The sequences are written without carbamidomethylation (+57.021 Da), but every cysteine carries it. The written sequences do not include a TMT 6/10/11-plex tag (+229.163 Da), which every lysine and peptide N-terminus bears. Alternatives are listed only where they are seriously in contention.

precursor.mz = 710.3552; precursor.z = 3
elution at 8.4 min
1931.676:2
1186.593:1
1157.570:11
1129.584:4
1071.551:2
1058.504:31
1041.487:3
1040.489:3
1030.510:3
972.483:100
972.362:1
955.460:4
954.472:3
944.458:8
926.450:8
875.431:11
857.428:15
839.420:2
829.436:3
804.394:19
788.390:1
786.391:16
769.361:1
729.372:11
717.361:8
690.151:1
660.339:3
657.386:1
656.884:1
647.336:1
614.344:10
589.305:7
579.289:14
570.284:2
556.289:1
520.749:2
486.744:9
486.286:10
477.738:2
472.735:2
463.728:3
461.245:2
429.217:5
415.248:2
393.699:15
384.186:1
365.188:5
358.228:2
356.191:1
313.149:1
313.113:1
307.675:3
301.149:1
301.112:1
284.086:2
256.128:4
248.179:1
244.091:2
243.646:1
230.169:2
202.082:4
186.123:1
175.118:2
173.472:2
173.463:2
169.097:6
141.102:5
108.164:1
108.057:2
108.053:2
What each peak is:
175.118,y1 +R
461.245,y4 +TNA
589.305,y6 +GA
660.339,y7 +A
717.361,y8 +G
804.394,y9 +S
875.431,y10 +A
972.483,y11 +P
486.744,y11++
1071.551,y12 +V
358.228,b1 +Q
415.248,b2 +G
486.286,b3 +A
614.344,b4 +Q
729.372,b5 +D
786.391,b6 +G
857.428,b7 +A
944.458,b8 +S
1058.504,b9 +N
1157.570,b10 +V
393.699,y9-H2O++
429.217,y10-H2O++
954.472,y11-H2O
955.460,y11-NH3
477.738,y11-H2O++
769.361,b6-NH3
839.420,b7-H2O
926.450,b8-H2O
1040.489,b9-H2O
829.436,a7
1030.510,a9
141.102,int. PA-CO
169.097,int. PA
202.082,int. SN
244.091,int. QD
256.128,int. PAS
301.112,int. QDG
301.149,int. SNV
313.149,int. PASG
384.186,int. PASGA
230.169,tag ion
1041.487,b9-H2O 13C
Leading candidate: QGAQDGASNVPASGAGATNAR
Confidence: almost certain, 99%
PTMs: only the fixed ones | Elemental formula: C82[13C]4H142N29[15N]O33 | Precursor error: -1.1 ppm | Intensity explained: 85% | Bonds covered: 17 of 20 | Protein match: Putative pre-mRNA splicing protein (CTHT_0001190, G0RZ02) | Taxon: Chaetomium thermophilum | Precursor neutral mass: 2128.044 Da | Residues whose order the peaks leave open: G16-A17, T18-A20

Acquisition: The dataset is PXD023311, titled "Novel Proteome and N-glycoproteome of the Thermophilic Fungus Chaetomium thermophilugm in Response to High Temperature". Biological source: Thermochaetoides thermophila. The sample: strain: CGMCC 3.17990; material: mycelium; medium: CCM medium; time: 3 days growth; temperature: 30, 50 and 55 °C mixed in one TMT set; fraction: 9. Protease used: trypsin. The peptide ions were fragmented by HCD; the mass spectrometer was Q Exactive Plus.